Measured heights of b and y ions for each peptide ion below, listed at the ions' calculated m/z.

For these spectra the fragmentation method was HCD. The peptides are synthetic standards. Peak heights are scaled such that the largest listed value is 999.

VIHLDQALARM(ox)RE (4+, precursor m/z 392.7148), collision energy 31
148.060	48	y(1)
213.160	24	b(2)
289.668	96	b(5)(2+)
304.162	12	y(2)
339.671	169	y(5)(2+)
350.219	289	b(3)
396.213	361	y(6)(2+)
422.233	48	b(11)(3+)
431.732	505	y(7)(2+)
451.197	24	y(3)
452.566	999	y(11)(3+)
490.261	205	y(12)(3+)
495.761	313	y(8)(2+)
553.275	301	y(9)(2+)
578.330	782	b(5)
609.817	746	y(10)(2+)
678.335	132	y(5)
706.388	72	b(6)
777.425	12	b(7)

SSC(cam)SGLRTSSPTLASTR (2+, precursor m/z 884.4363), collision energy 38
175.071	143	b(2)
175.119	999	y(1)
276.167	143	y(2)
335.102	143	b(3)
363.199	214	y(3)
434.236	285	y(4)
547.320	143	y(5)
717.389	143	y(14)(2+)
745.420	642	y(7)
748.341	214	b(7)
832.452	357	y(8)
849.388	71	b(8)
919.484	571	y(9)
1020.532	999	y(10)
1023.452	500	b(10)
1221.553	357	b(12)
1334.637	143	b(13)
1405.674	143	b(14)

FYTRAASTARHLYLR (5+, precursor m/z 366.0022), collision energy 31
175.119	250	y(1)
282.679	10	y(4)(2+)
288.203	210	y(2)
343.870	10	y(8)(3+)
351.208	50	y(5)(2+)
372.881	30	y(9)(3+)
429.259	30	y(6)(2+)
451.266	320	y(3)
464.777	180	y(7)(2+)
472.272	100	y(12)(3+)
505.955	999	y(13)(3+)
515.301	200	y(8)(2+)
558.817	220	y(9)(2+)
560.309	20	y(14)(3+)
563.294	60	b(10)(2+)
564.350	100	y(4)
594.336	60	y(10)(2+)
629.854	90	y(11)(2+)
701.409	70	y(5)